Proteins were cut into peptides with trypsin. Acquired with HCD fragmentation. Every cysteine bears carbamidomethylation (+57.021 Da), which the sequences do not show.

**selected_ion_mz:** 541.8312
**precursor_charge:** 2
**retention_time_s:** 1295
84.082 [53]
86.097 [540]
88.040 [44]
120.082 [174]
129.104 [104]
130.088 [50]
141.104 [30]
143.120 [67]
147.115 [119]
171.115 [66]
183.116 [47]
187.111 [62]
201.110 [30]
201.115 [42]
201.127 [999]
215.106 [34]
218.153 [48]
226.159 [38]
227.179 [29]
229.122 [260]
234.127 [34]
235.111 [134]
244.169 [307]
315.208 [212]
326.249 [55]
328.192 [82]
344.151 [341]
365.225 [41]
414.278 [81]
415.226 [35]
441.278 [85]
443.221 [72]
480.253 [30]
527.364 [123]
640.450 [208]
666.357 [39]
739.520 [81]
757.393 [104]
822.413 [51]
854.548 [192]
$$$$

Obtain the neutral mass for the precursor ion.
Using (m/z − 1.00728) × 2, the mass is 1081.648 Da.

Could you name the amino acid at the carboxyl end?
K (lysine).

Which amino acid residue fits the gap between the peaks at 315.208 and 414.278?
A gap of 99.070 fits valine (V), residue mass 99.068.

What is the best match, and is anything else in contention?
DLDVILVAPK [secure]

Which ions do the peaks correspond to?
imm(K-NH3) 84.082, imm(L/I) 86.097, a1+ 88.040, y1-H2O+ 129.104, y1-NH3+ 130.088, int VA-CO 143.120, y1+ 147.115, int VA 171.115, int DV-CO 187.111, a2+ 201.127, int DV 215.106, y2-H2O+ 226.159, int IL 227.179, b2+ 229.122, y2+ 244.169, y3+ 315.208, int VIL 326.249, int LDV 328.192, b3+ 344.151, y4+ 414.278, a4+ 415.226, int LDVI 441.278, b4+ 443.221, y5+ 527.364, y6+ 640.450, y7+ 739.520, y8+ 854.548